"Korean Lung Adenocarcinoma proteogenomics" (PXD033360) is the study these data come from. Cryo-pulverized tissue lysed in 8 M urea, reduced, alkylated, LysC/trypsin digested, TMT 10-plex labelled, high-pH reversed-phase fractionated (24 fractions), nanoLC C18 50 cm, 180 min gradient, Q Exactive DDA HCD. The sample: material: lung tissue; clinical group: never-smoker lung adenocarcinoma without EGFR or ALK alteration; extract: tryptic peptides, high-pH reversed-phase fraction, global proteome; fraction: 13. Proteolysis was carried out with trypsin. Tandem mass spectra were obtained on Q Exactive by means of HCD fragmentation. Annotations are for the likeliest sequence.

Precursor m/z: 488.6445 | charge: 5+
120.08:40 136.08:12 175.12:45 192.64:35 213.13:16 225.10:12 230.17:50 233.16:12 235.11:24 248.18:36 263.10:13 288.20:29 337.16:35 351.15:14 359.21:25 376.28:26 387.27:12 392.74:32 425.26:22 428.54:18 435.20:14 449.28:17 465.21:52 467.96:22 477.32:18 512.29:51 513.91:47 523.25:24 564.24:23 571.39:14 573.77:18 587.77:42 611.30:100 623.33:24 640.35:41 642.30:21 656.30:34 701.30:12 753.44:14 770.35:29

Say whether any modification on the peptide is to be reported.
Modified: yes (a TMT 6/10/11-plex tag on the N-terminus).

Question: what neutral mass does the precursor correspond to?
The neutral mass is 2438.186 Da, from (m/z − 1.00728) × 5.

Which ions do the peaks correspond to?
y1 +R: 175.12
y2 +L: 288.20
y3 +H: 425.26
y3^2+: 213.13
y4 +S: 512.29
y5 +Q: 640.35
y6 +I: 753.44
b1 +(+229.16)-E: 359.21
b3 +HD: 611.30
b6^2+ +YRD: 523.25
b7^2+ +E: 587.77
b8^2+ +H: 656.30
b10^2+ +LD: 770.35
b10^3+: 513.91
y5-17: 623.33
SH internal: 225.10
DF-28 internal: 235.11
DF internal: 263.10
DYR internal: 435.20
YRDE internal: 564.24
immonium F: 120.08
immonium Y: 136.08
whole tag: 230.17

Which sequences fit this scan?
  (+229.16)-EHDYRDEHLDFIQSHLR [99%]